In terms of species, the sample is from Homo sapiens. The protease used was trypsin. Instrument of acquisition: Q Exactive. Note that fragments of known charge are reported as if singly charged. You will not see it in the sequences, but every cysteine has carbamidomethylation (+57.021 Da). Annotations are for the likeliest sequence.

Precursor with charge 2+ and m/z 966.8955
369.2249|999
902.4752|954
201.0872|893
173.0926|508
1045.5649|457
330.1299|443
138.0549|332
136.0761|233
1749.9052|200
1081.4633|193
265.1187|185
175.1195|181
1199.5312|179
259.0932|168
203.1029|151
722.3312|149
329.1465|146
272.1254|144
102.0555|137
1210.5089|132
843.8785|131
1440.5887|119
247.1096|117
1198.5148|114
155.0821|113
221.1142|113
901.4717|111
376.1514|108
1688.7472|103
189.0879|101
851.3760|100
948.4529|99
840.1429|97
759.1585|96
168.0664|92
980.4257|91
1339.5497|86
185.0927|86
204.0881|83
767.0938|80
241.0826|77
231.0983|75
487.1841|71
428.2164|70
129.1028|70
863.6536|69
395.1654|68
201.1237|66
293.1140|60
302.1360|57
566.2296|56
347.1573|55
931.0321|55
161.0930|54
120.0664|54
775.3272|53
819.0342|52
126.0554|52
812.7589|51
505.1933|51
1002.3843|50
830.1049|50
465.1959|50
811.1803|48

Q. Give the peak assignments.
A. {"y1+ +T": 120.0664, "y2+ +T": 221.1142, "y5+ +EES": 566.2296, "y6+ +R": 722.3312, "y7+ +E": 851.3760, "y8+ +E": 980.4257, "y9+ +T": 1081.4633, "y10+ +E": 1210.5089, "y11+ +E": 1339.5497, "y12+ +T": 1440.5887, "b2+ +AE": 201.0872, "b3+ +E": 330.1299, "y1-H2O+": 102.0555, "y2-H2O+": 203.1029, "a2+": 173.0926, "a3+": 302.1360, "immonium Y": 136.0761}

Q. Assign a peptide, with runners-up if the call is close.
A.
1) AEEYTEETEEREESTT | 0.99